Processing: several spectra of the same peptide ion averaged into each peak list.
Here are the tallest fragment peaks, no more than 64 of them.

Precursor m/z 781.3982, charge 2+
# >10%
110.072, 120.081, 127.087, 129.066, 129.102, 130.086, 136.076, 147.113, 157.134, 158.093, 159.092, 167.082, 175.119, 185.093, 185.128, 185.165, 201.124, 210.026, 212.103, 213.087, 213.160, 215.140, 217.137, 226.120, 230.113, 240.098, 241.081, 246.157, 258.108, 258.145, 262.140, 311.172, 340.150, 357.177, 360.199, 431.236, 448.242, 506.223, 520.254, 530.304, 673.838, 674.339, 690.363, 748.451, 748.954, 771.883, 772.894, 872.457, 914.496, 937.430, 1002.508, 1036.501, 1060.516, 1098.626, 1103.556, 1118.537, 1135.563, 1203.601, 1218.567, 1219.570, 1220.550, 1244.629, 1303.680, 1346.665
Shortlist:
1. KSPNVVC[Carbamidomethyl]SLESVDK - 0.99
Formula: C65H112N18O24S; Share of listed intensity explained: 26%; Cleavages seen: 8 of 13; Source protein: Glucitol operon repressor (srlR, P15082); Species: Escherichia coli
Explained peaks:
- 129.102: y1-H2O
- 147.113: y1
- 311.172: internal-PNV
- 1036.501: y9
- 937.430: y8
- 674.339: y12++ iso1
- 772.894: prec-NH3++
- 130.086: y1-NH3
- 673.838: y12++
- 262.140: y2
- 448.242: y4
- 1118.537: y10-NH3
- 1346.665: y12
- 690.363: y6
- 1135.563: y10

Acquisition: The sample was prepared from Escherichia coli. Fragmentation | HCD.